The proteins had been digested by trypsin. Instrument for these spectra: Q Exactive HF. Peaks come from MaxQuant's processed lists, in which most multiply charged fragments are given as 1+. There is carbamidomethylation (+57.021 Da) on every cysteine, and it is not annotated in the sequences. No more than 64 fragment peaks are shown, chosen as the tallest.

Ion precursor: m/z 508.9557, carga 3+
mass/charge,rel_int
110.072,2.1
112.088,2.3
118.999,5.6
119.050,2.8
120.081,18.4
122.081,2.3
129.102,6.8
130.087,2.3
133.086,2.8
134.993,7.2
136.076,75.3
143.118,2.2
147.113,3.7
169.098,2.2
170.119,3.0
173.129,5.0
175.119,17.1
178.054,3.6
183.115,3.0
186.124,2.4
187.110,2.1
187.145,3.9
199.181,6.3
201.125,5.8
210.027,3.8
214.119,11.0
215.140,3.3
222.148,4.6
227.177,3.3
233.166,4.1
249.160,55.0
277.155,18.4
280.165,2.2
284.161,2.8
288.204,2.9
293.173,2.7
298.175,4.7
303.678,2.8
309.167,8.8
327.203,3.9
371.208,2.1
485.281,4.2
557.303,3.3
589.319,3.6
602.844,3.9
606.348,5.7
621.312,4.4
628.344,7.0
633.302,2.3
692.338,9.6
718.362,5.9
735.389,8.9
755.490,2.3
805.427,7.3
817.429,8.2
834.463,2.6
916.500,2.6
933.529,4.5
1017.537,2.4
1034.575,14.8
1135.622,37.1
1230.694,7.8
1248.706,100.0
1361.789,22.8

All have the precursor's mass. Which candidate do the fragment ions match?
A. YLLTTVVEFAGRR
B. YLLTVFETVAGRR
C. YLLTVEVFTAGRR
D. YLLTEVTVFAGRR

The answer is YLLTTVVEFAGRR, option A. Totals of matched b and y ions: 11 for A, 6 for B, 6 for C and 8 for D.

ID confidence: very strong
Assigned peaks: 112.088 (R-NH3 immonium), 120.081 (F immonium), 136.076 (Y immonium), 173.129 (int(TV-CO)), 175.119 (y1), 187.145 (int(LT-CO)), 199.181 (int(LL-CO)), 201.125 (int(TV)), 215.140 (int(LT)), 227.177 (int(LL)), 249.160 (a2), 277.155 (b2), 303.678 (y5(2+)), 589.319 (y5-NH3), 606.348 (y5), 718.362 (y6-NH3), 735.389 (y6), 817.429 (y7-NH3), 834.463 (y7), 916.500 (y8-NH3), 933.529 (y8), 1034.575 (y9), 1135.622 (y10), 1230.694 (y11-H2O), 1248.706 (y11), 1361.789 (y12)